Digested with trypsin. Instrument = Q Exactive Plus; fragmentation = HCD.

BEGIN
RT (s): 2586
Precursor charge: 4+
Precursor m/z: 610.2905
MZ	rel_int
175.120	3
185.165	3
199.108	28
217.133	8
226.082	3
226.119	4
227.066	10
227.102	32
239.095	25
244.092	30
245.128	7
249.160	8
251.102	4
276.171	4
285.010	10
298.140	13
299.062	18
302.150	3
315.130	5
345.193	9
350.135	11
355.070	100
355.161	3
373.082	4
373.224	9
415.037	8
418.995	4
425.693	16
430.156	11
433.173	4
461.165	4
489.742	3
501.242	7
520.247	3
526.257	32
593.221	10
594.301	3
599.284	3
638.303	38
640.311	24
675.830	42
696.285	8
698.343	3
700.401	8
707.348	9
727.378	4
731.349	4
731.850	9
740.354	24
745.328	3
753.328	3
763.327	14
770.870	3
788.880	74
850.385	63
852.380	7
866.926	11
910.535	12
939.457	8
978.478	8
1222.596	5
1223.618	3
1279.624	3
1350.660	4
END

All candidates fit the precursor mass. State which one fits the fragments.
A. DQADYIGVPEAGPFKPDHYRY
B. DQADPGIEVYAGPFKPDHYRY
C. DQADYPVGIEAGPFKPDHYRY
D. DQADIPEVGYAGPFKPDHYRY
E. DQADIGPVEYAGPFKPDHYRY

The answer is A, DQADYIGVPEAGPFKPDHYRY. How many b and y ions match? 21 for A, 15 for B, 17 for C, 15 for D and 15 for E.

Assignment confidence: almost certain
Marked peaks:
788.880: y13++
850.385: y6
675.830: y11++
638.303: y4
526.257: y13+++
227.102: int(PE)
244.092: b2
199.108: int(PE-CO)
740.354: y12++
640.311: y10++
425.693: y6++
763.327: b7
298.140: int(PEA)
350.135: int(ADY)
430.156: b4
866.926: y15++
593.221: b5
227.066: b2-NH3
731.850: y12-NH3++
373.224: int(PFK)
978.478: y7
217.133: int(PF-CO)
501.242: y3
245.128: int(PF)
1222.596: y9
315.130: b3
1350.660: y11
731.349: y12-H2O++
226.119: int(AGP)
276.171: int(FK)
226.082: b2-H2O
355.161: int(PEAG)
599.284: int(PEAGPF)
1279.624: y10
753.328: y5
302.150: int(GPF)
489.742: y7++